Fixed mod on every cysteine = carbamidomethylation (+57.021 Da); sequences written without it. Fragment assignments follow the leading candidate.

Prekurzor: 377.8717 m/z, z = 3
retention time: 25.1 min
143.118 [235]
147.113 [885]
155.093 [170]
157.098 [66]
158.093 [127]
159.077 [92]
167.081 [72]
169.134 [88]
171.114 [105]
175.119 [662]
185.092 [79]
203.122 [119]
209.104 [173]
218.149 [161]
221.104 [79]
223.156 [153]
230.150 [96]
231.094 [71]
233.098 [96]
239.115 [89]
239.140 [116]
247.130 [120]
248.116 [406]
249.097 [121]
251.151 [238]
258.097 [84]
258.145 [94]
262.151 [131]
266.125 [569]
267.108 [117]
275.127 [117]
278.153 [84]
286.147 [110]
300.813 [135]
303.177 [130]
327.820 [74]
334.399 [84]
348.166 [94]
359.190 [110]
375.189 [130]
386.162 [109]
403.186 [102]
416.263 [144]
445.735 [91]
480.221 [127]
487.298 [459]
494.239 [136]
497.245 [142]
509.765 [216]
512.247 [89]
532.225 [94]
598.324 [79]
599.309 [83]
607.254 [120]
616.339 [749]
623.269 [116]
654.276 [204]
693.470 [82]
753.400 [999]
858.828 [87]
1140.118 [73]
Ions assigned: 175.12 [y1+ +R], 303.18 [y2+ +Q], 416.26 [y3+ +L], 487.30 [y4+ +A], 616.34 [y5+ +E], 753.40 [y6+ +H], 445.74 [y7++ +H], 509.77 [y9++ +GA], 171.11 [b2+ +LG], 158.09 [y1-NH3+], 286.15 [y2-NH3+], 598.32 [y5-H2O+], 599.31 [y5-NH3+], 143.12 [a2+], 266.13 [internal GAH], 403.19 [internal GAHH]
Assignment: LGAHHEALQR
Conf.: firm, 99%
Mods: none
Chemical formula: C48H78N18O14
Monoisotopic mass: 1130.5945 Da
Intensity explained: 44%
Cleavages seen: 9 of 9
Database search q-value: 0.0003
Order taken from the database: none

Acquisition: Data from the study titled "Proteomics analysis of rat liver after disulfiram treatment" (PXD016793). Organism of origin: Rattus norvegicus. Experimental condition: strain: Sprague-Dawley; material: liver; treatment: none (standard diet alone); dose: 0 mg/kg body weight; medium: standard diet; time: 12 weeks. Digestion was done with trypsin. How were the spectra acquired? On Q Exactive, using HCD.